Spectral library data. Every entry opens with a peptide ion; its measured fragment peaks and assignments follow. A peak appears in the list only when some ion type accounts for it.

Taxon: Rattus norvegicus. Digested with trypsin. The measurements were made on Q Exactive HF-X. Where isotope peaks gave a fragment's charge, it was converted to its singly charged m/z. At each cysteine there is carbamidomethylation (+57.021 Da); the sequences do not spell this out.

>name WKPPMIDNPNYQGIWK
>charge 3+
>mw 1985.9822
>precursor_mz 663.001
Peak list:
(129.103 100) [y1-H2O]
(159.092 93) [imm W]
(298.157 93) [b2-NH3]
(554.265 65) [internal-PPMID]
(333.192 60) [y2]
(1005.518 54) [y8]
(136.076 47) [imm Y]
(668.311 41) [internal-PPMIDN]
(794.419 38) [y6]
(147.113 31) [y1]
(326.152 31) [internal-PPM]
(908.467 26) [y7]
(623.296 22) [b5-NH3]
(315.186 20) [b2]
(212.103 20) [internal-NP]
(130.087 18) [y1-NH3]
(316.167 12) [y2-NH3]
(184.109 12) [internal-NP-CO]
(631.360 11) [y5]
(614.330 11) [y5-NH3]
(1672.829 10) [y14]
(375.171 10) [internal-PNY]
(104.054 9) [imm M]
(457.214 8) [internal-PMID]
(160.097 7) [imm W+i]
(673.332 7) [internal-PNYQGI]
(988.501 6) [y8-NH3]
(982.468 6) [b8]
(560.248 6) [internal-PNYQG]
(891.429 6) [y7-NH3]
(195.114 6) [internal-PP]
(1234.604 5) [y10]
Confidence: 99%

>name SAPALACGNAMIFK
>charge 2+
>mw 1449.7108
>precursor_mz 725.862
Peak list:
(120.081 100) [imm F]
(129.103 73) [y1-H2O]
(282.182 70) [internal-PAL]
(940.441 70) [y8]
(147.113 64) [y1]
(294.183 57) [y2]
(1011.463 56) [y9]
(1124.565 34) [y10]
(130.086 32) [y1-NH3]
(780.392 29) [y7]
(131.082 28) [a2]
(256.131 26) [b3]
(104.053 26) [imm M]
(327.165 24) [b4]
(309.154 24) [b4-H2O]
(407.265 22) [y3]
(159.076 19) [b2]
(133.042 18) [imm C(cam)]
(1195.606 17) [y11]
(538.306 14) [y4]
(422.238 12) [b5-H2O]
Confidence: 99%